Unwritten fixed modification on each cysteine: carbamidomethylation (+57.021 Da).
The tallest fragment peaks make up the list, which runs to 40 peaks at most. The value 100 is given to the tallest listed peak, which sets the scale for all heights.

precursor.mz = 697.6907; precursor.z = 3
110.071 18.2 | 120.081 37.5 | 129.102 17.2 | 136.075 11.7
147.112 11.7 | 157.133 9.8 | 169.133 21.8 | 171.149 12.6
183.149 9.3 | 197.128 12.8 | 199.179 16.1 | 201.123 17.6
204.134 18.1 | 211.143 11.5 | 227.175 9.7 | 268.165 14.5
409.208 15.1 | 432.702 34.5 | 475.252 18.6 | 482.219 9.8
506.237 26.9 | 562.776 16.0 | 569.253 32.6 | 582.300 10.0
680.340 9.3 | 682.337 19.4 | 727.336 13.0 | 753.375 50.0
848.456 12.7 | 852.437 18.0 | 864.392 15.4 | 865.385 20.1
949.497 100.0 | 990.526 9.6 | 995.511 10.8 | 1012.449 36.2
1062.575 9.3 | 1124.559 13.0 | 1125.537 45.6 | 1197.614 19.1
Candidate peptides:
  QPDIQYHFLPVAISYDGK (very strong, 99%)
Mods: none
Formula: C98H143N23O28
Explained intensity: 83%
Cleavages seen: 9 of 17
Fragment assignments: 110.07 is imm(H), 120.08 is imm(F), 129.10 is y1-H2O, 136.08 is imm(Y), 147.11 is y1, 169.13 is int PV-CO, 183.15 is int LP-CO, 197.13 is int PV, 201.12 is int IS, 204.13 is y2, 211.14 is int LP, 268.17 is int PVA, 432.70 is b7-H2O^2+, 475.25 is y9^2+, 482.22 is y4, 506.24 is b8-H2O^2+, 562.78 is b9-H2O^2+, 569.25 is y5, 682.34 is y6, 727.34 is b6-H2O, 753.38 is y7, 852.44 is y8, 864.39 is b7-H2O, 865.39 is b7-NH3, 949.50 is y9, 1012.45 is b8-NH3, 1062.58 is y10, 1124.56 is b9-H2O, 1125.54 is b9-NH3

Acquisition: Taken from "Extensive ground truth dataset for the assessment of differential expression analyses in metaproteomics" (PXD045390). Cleavage enzyme: trypsin. Fragmentation: HCD; instrument: Orbitrap Exploris 480.